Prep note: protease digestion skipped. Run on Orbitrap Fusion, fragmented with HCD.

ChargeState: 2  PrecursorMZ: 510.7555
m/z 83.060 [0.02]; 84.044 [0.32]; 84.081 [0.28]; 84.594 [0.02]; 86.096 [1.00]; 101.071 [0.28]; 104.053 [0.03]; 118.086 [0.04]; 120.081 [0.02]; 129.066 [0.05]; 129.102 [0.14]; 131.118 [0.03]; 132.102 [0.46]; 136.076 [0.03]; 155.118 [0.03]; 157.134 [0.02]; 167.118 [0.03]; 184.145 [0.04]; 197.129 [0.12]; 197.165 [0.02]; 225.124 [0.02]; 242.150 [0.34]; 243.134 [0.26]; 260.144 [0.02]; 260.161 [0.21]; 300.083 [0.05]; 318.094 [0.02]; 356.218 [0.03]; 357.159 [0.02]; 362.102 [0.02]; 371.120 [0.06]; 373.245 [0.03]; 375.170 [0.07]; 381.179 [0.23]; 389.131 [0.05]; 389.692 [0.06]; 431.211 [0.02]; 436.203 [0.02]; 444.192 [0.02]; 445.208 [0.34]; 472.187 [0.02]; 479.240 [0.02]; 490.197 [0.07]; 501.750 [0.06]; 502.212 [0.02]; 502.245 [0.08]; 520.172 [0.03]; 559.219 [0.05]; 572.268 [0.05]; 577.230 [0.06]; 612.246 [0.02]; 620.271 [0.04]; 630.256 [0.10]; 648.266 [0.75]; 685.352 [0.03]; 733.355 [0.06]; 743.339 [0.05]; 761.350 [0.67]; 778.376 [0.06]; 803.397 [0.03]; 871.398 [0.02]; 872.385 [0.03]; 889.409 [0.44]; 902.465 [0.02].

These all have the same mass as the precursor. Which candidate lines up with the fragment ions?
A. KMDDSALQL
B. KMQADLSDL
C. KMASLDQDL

A, i.e. KMDDSALQL.

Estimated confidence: 99%
Fragment ions: 132.102: y1 | 260.161: y2 | 373.245: y3 | 260.144: b2 | 375.170: b3 | 490.197: b4 | 577.230: b5 | 648.266: b6 | 761.350: b7 | 381.179: b7 2+ | 889.409: b8 | 445.208: b8 2+ | 242.150: y2-H2O | 243.134: y2-NH3 | 356.218: y3-NH3 | 357.159: b3-H2O | 472.187: b4-H2O | 559.219: b5-H2O | 630.256: b6-H2O | 743.339: b7-H2O | 871.398: b8-H2O | 872.385: b8-NH3 | 436.203: b8-H2O 2+ | 620.271: a6 | 733.355: a7 | 501.750: p-H2O 2+ | 502.245: p-NH3 2+ | 300.083: internal DDS-H2O | 318.094: internal DDS | 362.102: internal MDD | 389.131: internal DDSA | 84.044: immonium Q-NH3 | 84.081: immonium K-NH3 | 86.096: immonium L/I | 101.071: immonium Q | 104.053: immonium M